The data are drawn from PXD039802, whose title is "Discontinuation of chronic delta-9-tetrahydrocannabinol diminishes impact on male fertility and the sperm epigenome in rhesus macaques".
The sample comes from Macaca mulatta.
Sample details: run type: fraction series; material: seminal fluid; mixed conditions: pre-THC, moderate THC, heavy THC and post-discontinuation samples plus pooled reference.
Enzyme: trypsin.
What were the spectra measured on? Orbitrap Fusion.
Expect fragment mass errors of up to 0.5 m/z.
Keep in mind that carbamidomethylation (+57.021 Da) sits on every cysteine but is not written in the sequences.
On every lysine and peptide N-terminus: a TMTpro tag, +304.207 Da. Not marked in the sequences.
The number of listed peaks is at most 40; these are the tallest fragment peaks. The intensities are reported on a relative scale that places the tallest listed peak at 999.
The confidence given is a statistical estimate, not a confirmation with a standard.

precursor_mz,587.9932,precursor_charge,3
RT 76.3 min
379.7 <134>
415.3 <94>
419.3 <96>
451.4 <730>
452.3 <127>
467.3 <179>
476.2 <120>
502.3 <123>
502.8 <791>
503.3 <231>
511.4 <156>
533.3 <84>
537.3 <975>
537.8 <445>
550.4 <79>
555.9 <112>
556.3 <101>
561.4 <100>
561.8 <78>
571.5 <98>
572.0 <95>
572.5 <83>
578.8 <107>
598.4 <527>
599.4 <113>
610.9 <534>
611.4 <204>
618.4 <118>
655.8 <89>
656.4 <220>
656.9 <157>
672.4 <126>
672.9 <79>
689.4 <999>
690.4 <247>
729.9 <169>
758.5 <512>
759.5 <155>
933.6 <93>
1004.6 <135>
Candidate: GAQGAPFACFK
Est. probability: 0.99
Alternatives: none close
Mods: only the fixed ones; Monoisotopic mass: 1760.9529 Da; Precursor mass error: +2.8 ppm; Explained intensity: 67%; Protein match: ADAM metallopeptidase domain 18 (ADAM18, F7H3F8); Residues: 509-519; Precursor neutral mass: 1760.958 Da
Annotation: 379.7: y3++ | 415.3: b2-H2O or y4++ | 451.4: y1 | 452.3: y1 iso1 | 467.3: b7++ | 502.8: b8++ | 533.3: a3 | 537.3: y6++ | 561.4: b3 | 598.4: y2 | 599.4: y2 iso1 | 618.4: b4 | 656.4: b10++ | 672.4: b5-NH3 | 689.4: b5 | 690.4: b5 iso1 | 758.5: y3 | 759.5: y3 iso1 | 933.6: b7 | 1004.6: b8